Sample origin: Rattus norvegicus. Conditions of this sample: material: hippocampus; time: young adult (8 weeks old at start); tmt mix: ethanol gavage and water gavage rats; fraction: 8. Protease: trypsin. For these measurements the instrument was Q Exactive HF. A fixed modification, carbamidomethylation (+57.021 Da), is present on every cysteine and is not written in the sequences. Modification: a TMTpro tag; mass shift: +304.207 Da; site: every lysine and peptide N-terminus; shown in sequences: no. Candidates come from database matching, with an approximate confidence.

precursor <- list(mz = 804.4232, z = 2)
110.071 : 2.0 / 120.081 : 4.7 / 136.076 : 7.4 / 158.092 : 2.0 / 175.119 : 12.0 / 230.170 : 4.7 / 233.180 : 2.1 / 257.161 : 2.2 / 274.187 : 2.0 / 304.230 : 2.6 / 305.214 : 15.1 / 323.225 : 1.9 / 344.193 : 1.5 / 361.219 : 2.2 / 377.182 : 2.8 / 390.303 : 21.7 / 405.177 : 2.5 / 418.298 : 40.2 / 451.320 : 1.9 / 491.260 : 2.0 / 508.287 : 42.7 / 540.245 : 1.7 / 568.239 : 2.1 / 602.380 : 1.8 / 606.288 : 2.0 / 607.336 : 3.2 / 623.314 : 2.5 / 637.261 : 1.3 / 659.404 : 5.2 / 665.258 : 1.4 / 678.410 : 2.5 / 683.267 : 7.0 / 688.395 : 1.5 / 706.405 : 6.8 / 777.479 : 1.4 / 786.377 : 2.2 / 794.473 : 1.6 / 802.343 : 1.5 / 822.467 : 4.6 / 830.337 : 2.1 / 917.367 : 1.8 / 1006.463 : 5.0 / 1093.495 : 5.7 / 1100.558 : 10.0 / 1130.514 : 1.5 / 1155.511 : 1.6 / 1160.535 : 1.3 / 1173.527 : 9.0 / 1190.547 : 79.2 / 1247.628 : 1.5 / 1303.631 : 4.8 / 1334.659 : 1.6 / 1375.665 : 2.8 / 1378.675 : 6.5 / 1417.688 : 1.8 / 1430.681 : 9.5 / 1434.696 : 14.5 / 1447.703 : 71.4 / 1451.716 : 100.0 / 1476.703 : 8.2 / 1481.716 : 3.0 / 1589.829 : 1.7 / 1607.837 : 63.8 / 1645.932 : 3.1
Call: LPSGYYDFSVR (high, 99%)
Modifications: only the fixed ones
Formula: C69[13C]7H111N15[15N]2O21
Monoisotopic mass: 1606.8316 Da
Mass error: +0.2 ppm
Explained intensity: 57%
Backbone bonds with an ion: 10 of 10
Source protein: Dolichyl-diphosphooligosaccharide--protein glycosyltransferase subunit 2 (Rpn2, P25235)
Location: 341-351
Organism: Rattus norvegicus
Fragment matches: 175.119 y1 +R | 274.187 y2 +V | 361.219 y3 +S | 508.287 y4 +F | 623.314 y5 +D | 786.377 y6 +Y | 1006.463 y8 +GY | 1093.495 y9 +S | 1190.547 y10 +P | 418.298 b1 +L | 602.380 b3 +PS | 659.404 b4 +G | 822.467 b5 +Y | 1100.558 b7 +YD | 1247.628 b8 +F | 1334.659 b9 +S | 158.092 y1-NH3 | 257.161 y2-NH3 | 344.193 y3-NH3 | 491.260 y4-NH3 | 606.288 y5-NH3 | 1173.527 y10-NH3 | 390.303 a1 | 794.473 a5 | 1607.837 precursor | 405.177 internal PSGY | 568.239 internal PSGYY | 683.267 internal PSGYYD | 120.081 imm. F | 136.076 imm. Y | 305.214 cleaved tag